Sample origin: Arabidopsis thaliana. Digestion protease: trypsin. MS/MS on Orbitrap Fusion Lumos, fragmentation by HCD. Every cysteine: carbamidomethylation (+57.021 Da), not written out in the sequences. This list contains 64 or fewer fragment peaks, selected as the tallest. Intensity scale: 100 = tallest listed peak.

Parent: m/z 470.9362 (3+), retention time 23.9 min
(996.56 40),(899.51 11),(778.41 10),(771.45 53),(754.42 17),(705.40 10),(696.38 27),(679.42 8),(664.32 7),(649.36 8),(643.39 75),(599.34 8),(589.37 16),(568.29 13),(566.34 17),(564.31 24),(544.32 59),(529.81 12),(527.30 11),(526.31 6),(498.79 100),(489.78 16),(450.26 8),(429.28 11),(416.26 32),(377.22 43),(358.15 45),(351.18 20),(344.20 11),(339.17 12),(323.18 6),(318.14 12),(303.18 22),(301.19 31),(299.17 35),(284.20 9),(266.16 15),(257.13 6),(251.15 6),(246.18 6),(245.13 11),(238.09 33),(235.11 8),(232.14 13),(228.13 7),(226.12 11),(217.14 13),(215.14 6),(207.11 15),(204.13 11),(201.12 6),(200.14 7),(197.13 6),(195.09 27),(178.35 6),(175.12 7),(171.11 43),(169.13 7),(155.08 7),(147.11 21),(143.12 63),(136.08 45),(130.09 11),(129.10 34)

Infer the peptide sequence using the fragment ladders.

Neutral mass 1409.787 Da (precursor m/z 470.9362, 3+).

The y series is read from the C-terminus and starts from water plus a proton (19.018):
y1 147.11: +128.09 = K
y2 204.13: +57.02 = G
y3 301.19: +97.06 = P
y4 429.28: +128.09 = K
y5 566.34: +137.06 = H
y6 679.42: +113.08 = L/I
y8 899.51: +220.09 = possibly G + Y (order not shown)
y9 996.56: +97.05 = P
Last y -> MH+ (whole peptide): 414.23 = a gap (residues unknown)

We read the b series from the N-terminus, starting from a proton (1.007):
b2 171.11: +170.10 = possibly A + V, or G + L/I (order not shown)
b3 284.20: +113.09 = L/I

Given the precursor mass, the b ion at 284.20 and the y ion at 996.56 break bonds that are 131.04 apart: M

Sequence with mass gaps: {170.10}LMP{220.09}LHKPGK. Mass does not tell L from I, so L stands for either.

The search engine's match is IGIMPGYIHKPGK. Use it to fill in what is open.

170.10 = IG (calculated 170.106)
220.09 = GY (calculated 220.085)
Whole peptide: calculated 1409.785 Da, measured 1409.787.

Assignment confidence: firm, 99%
Interpreted peaks: y1 147.11, y2 204.13, y3 301.19, y4 429.28, y5 566.34, y6 679.42, y8 899.51, y8²⁺ 450.26, y9 996.56, y9²⁺ 498.79, y10²⁺ 564.31, y12²⁺ 649.36, b2 171.11, b3 284.20, y1-H2O 129.10, y1-NH3 130.09, a2 143.12, internal-PGY 318.14, internal-PGYIH 568.29, internal-PGYIHK 696.38, immonium Y 136.08